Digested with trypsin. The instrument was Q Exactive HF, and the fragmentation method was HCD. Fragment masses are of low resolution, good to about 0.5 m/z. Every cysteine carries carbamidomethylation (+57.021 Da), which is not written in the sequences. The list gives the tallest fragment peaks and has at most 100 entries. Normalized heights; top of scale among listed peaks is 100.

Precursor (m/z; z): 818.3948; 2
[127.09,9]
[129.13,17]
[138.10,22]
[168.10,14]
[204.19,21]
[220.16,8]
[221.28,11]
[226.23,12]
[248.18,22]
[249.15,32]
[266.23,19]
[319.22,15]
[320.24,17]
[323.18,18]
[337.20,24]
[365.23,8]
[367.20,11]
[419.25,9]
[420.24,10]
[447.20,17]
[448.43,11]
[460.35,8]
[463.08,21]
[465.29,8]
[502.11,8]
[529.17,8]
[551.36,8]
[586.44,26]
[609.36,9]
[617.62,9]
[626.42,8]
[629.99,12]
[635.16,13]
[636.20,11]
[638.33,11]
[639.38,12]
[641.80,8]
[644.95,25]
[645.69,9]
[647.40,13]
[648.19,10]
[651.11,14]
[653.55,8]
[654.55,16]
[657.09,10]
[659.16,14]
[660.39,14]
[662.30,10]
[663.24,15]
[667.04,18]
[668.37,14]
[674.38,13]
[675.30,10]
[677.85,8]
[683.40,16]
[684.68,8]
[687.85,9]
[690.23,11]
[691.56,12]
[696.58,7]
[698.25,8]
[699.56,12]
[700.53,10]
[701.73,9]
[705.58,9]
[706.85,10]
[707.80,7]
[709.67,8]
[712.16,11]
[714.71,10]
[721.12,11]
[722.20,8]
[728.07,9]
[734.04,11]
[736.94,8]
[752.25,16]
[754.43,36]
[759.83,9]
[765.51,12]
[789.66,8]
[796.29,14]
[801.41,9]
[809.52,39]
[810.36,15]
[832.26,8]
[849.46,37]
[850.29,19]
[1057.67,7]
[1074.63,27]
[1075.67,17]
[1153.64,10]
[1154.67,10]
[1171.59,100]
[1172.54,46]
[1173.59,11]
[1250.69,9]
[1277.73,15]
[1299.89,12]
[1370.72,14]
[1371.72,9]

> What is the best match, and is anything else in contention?
QHAQPPKPSSDSSGGR
Match probability: 99%

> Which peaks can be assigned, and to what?
b2-H2O 248.18, b2-NH3 249.15, b2 266.23, b3-H2O 319.22, b3-NH3 320.24, b3 337.20, b4-H2O 447.20, y5 463.08, b4 465.29, y12++ 586.44, b6 659.16, y8 752.25, y15++ 754.43, p-H2O++ 809.52, y9 849.46, y9 isotope 850.29, y11-NH3 1057.67, y11 1074.63, y11 isotope 1075.67, y12 1171.59, y12 isotope 1172.54, y14 1370.72, y14 isotope 1371.72